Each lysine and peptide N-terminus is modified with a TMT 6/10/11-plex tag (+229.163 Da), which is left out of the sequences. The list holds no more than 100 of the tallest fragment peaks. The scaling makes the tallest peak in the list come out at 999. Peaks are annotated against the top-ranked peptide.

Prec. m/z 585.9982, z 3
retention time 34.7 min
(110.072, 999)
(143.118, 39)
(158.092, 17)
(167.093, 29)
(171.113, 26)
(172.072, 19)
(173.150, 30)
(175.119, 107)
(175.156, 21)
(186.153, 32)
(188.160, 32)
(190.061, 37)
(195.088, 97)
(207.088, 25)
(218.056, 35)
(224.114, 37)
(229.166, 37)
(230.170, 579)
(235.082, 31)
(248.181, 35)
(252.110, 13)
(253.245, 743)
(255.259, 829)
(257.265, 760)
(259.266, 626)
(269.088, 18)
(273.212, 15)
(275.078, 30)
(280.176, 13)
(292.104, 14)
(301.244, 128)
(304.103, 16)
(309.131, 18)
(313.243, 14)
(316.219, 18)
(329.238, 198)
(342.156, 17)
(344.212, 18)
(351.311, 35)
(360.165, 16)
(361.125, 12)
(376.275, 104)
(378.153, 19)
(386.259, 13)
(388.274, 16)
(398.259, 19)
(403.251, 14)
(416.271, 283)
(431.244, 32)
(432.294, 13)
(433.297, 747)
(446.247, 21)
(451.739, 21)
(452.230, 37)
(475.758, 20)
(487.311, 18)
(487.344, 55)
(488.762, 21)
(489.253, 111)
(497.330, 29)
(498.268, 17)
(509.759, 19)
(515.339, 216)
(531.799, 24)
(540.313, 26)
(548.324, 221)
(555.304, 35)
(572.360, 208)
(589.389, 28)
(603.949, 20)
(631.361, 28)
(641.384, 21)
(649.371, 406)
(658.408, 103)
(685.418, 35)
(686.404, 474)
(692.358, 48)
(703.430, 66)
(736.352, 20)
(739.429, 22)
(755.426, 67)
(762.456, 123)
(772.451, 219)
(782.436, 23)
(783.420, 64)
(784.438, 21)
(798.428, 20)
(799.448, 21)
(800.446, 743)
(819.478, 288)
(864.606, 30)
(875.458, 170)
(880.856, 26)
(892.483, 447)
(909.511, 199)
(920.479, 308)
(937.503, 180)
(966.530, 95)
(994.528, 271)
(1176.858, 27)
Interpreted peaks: immonium H = 110.072; internal GI-CO = 143.118; internal HG-CO = 167.093; internal GI = 171.113; internal GN = 172.072; internal HG = 195.088; internal NH-CO = 224.114; intact tag = 230.170; internal NH = 252.110; a1 = 301.244; internal NHG = 309.131; b1 = 329.238; y1 = 376.275; a2 = 388.274; b2-H2O = 398.259; b2 = 416.271; y2 = 433.297; a3 = 487.344; b8-H2O^2 = 488.762; b8-NH3^2 = 489.253; b3-H2O = 497.330; b3 = 515.339; y3 = 548.324; b4 = 572.360; y4-H2O = 631.361; y4 = 649.371; a5 = 658.408; b5 = 686.404; y5 = 762.456; a6 = 772.451; b6-H2O = 782.436; b6-NH3 = 783.420; b6 = 800.446; y6 = 819.478; a7 = 909.511; b7-NH3 = 920.479; b7 = 937.503; a8 = 966.530; b8 = 994.528
Likeliest peptide: VSVGNNHGITDGK - almost certain
Mods: only the fixed ones | Calculated monoisotopic mass: 1754.9681 Da | Mass error: +2.7 ppm | Protein: DUF1421 domain-containing protein (KIW84_011384, A0A9D5GUN4) | Protein's organism: Pisum sativum | Observed mass: 1754.973 Da

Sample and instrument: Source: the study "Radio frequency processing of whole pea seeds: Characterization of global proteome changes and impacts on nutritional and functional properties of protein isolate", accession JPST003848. Derived from Lathyrus oleraceus subsp. oleraceus. Conditions of this sample: material: seed protein isolate. The peptides come from proteins digested with trypsin. What were the spectra measured on? Q Exactive.